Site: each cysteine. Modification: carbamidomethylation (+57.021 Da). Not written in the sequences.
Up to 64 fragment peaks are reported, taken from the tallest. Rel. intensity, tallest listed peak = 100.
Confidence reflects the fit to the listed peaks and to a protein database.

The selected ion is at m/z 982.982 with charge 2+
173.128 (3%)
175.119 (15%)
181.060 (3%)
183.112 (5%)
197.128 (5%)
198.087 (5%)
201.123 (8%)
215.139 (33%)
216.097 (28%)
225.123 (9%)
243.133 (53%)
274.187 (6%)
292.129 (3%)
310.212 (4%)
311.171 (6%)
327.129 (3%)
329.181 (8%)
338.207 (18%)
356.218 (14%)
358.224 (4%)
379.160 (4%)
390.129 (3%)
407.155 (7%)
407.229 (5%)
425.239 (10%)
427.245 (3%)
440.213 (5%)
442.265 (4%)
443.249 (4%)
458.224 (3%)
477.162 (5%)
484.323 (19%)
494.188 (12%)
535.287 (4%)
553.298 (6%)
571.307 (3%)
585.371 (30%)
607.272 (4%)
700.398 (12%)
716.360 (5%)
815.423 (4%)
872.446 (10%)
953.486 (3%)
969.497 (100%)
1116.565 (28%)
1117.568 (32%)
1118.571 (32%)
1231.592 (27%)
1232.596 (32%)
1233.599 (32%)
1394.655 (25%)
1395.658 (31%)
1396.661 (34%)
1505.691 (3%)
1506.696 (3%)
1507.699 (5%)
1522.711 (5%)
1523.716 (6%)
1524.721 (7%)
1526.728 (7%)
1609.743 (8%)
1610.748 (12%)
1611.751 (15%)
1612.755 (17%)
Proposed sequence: ELLSQYDFPGDDTPIVR - firm, 99%
Mods: none
Molecular formula: C88H133N21O30
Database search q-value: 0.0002
Protein: Elongation factor Tu (tufA, P0A6N3)
Organism: Escherichia coli
What each peak is: 175.119 -> y1, 274.187 -> y2, 484.323 -> y4, 585.371 -> y5, 700.398 -> y6, 815.423 -> y7, 872.446 -> y8, 969.497 -> y9, 1116.565 -> y10, 1231.592 -> y11, 1394.655 -> y12, 1522.711 -> y13, 1609.743 -> y14, 243.133 -> b2, 356.218 -> b3, 443.249 -> b4, 571.307 -> b5, 1505.691 -> y13-NH3, 225.123 -> b2-H2O, 338.207 -> b3-H2O, 425.239 -> b4-H2O, 553.298 -> b5-H2O, 716.360 -> b6-H2O, 215.139 -> a2, 173.128 -> int. LS-CO, 183.112 -> int. LS-H2O, 198.087 -> int. SQ-H2O, 201.123 -> int. LS, 216.097 -> int. SQ, 292.129 -> int. QY, 310.212 -> int. PIV, 311.171 -> int. LSQ-H2O, 329.181 -> int. LSQ, 379.160 -> int. SQY, 407.155 -> int. QYD, 442.265 -> int. LLSQ, 494.188 -> int. SQYD, 1117.568 -> y10 13C, 1118.571 -> y10 13C2, 1232.596 -> y11 13C, 1233.599 -> y11 13C2, 1395.658 -> y12 13C, 1396.661 -> y12 13C2, 1506.696 -> y13-NH3 13C, 1507.699 -> y13-NH3 13C2, 1523.716 -> y13 13C, 1524.721 -> y13 13C2, 1610.748 -> y14 13C, 1611.751 -> y14 13C2, 1612.755 -> y14 13C3

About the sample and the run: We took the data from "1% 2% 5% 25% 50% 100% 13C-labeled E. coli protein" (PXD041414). Species: Escherichia coli. Recorded for this sample: material: cells; medium: M9 minimal medium with glucose; extract: TCA-acetone protein extract, FASP tryptic digest; treatment: 13C-glucose labelling; dose: 5% 13C atom abundance. Digestion was done with trypsin. Acquisition: HCD on Orbitrap Fusion.